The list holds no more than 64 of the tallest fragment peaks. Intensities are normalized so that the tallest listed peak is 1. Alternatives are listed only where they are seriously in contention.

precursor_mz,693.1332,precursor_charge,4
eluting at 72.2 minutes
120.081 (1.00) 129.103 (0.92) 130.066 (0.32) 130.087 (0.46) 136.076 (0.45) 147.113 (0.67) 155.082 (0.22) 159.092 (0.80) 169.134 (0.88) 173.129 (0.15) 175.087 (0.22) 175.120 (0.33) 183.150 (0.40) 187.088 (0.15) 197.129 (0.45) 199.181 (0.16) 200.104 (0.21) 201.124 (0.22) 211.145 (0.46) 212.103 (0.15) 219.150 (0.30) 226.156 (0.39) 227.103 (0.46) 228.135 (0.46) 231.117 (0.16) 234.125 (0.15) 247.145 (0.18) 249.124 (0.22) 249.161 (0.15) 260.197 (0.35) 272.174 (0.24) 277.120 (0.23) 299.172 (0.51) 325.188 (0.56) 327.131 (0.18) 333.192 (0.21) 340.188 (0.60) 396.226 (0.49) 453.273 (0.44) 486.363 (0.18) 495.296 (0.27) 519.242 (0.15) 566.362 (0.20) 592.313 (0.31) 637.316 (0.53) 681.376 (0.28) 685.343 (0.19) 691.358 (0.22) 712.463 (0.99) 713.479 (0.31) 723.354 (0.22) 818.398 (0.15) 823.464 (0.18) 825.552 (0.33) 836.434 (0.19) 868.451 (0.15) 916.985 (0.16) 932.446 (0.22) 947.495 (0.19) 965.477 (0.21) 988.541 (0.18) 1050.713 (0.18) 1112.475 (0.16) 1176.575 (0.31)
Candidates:
* IPVQAVWAGW[Oxidation]GHASENPKLPELLLK (0.30)
* IPVQAVW[Oxidation]AGWGHASENPKLPELLLK (0.05)
These differ only in where the modification sits.
Precursor neutral mass: 2768.504 Da
Interpreted peaks (first sequence): y6 (712.463), y1-H2O (129.103), immonium W (159.092), y1 (147.113), int LPE (340.188), int PVQ (325.188), int VQA (299.172), int PVQA (396.226), y1-NH3 (130.087), b2 (211.145), int LPEL (453.273), a2 (183.150), y2 (260.197), y7 (825.552), int PVQAVW (681.376), int PVQAV (495.296), y15^2 (823.464), y4 (486.363), y18^2 (988.541)

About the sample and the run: Material from Homo sapiens was analysed. Sample details: strain: HEK293T; material: cells; genotype: SFB tag knock-in at endogenous RIF1 N-terminus; treatment: bait: SFB-RIF1; extract: soluble fraction, tandem affinity purification. The protease here was trypsin. Instrument: Q Exactive HF; fragmentation: HCD.